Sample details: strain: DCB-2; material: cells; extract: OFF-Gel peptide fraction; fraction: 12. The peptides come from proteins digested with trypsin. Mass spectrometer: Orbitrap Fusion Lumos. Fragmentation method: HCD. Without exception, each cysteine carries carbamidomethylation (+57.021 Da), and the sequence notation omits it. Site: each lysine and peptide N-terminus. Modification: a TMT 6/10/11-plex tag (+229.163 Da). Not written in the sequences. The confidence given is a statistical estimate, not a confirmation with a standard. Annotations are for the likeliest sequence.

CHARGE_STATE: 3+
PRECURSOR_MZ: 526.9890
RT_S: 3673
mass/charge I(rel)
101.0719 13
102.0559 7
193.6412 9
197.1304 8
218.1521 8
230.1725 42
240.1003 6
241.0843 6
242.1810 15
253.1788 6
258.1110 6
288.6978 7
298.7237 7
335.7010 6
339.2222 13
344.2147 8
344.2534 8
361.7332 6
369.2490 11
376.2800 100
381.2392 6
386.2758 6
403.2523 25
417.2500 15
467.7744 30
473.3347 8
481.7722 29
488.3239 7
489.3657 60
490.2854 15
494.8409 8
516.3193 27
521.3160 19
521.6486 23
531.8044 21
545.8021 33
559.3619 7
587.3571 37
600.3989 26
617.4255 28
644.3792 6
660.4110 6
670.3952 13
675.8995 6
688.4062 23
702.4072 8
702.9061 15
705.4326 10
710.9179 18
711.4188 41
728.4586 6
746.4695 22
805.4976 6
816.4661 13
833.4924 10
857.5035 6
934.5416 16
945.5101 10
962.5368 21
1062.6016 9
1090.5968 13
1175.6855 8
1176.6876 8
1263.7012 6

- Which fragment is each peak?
  101.0719 → imm Q
102.0559 → imm E
193.6412 → b(1)++
230.1725 → tag ion
240.1003 → int. QE-H2O
258.1110 → int. QE
344.2147 → b(4)-H2O++
376.2800 → y(1)
386.2758 → b(1)
417.2500 → b(5)++
481.7722 → b(6)++
489.3657 → y(2)
516.3193 → b(2)-NH3
521.3160 → precursor-NH3+++
521.6486 → precursor-NH3+++ isotope
545.8021 → b(7)++
587.3571 → b(3)-NH3
600.3989 → y(3)-NH3
617.4255 → y(3)
688.4062 → b(4)-NH3
705.4326 → b(4)
728.4586 → y(4)-H2O
746.4695 → y(4)
805.4976 → a(5)
816.4661 → b(5)-NH3
833.4924 → b(5)
857.5035 → y(5)-NH3
934.5416 → a(6)
945.5101 → b(6)-NH3
962.5368 → b(6)
1062.6016 → a(7)
1090.5968 → b(7)
1175.6855 → y(8)-H2O
1176.6876 → y(8)-H2O isotope

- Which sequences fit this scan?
  #1 RFATQEQIK - 99%

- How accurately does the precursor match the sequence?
  A theoretical m/z of 526.9838 puts the error at +9.9 ppm.

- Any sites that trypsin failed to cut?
  The missed-cleavage count is 1, with no cut after R1.